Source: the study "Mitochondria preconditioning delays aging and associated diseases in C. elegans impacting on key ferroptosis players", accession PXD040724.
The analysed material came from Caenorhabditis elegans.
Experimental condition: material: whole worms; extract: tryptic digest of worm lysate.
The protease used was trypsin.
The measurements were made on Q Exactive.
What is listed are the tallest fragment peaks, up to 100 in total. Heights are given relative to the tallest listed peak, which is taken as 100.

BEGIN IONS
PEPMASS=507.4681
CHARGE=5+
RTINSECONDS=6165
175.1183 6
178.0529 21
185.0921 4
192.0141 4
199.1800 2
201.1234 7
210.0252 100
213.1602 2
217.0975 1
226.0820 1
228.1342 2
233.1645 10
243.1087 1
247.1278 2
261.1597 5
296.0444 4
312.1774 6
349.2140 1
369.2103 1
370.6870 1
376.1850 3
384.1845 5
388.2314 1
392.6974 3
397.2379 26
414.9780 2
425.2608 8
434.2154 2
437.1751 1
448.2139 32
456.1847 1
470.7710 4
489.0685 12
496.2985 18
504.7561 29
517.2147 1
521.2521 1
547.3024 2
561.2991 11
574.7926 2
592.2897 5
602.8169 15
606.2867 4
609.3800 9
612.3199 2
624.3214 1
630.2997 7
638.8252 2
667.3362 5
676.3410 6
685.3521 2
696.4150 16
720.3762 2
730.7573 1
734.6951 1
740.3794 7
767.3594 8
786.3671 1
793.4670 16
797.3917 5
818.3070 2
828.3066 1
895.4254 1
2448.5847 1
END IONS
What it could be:
1) RC[Carbamidomethyl]EALHQLLTEQNFPSIAIHR (prob. 0.99)
Chemical formula: C110H177N35O32S | Calculated mass: 2532.3020 Da | Protein: Spliceosome RNA helicase DDX39B homolog (hel-1, Q18212) | Position in protein: 295-315 | Precursor neutral mass: 2532.304 Da
Annotated peaks: {"y1": 175.1183, "internal-PS": 185.0921, "internal-SI": 201.1234, "internal-QN": 243.1087, "y2": 312.1774, "internal-PSIA": 369.2103, "b6++": 384.1845, "y7-H2O++": 388.2314, "y7++": 397.2379, "y3": 425.2608, "b7++": 448.2139, "y8++": 470.7710, "y4": 496.2985, "b8++": 504.7561, "b4": 517.2147, "b9++": 561.2991, "b10-H2O++": 602.8169, "y5": 609.3800, "b5": 630.2997, "b11-H2O++": 667.3362, "b11++": 676.3410, "y6": 696.4150, "b12++": 740.3794, "b6": 767.3594, "y7": 793.4670, "b13++": 797.3917, "b7": 895.4254}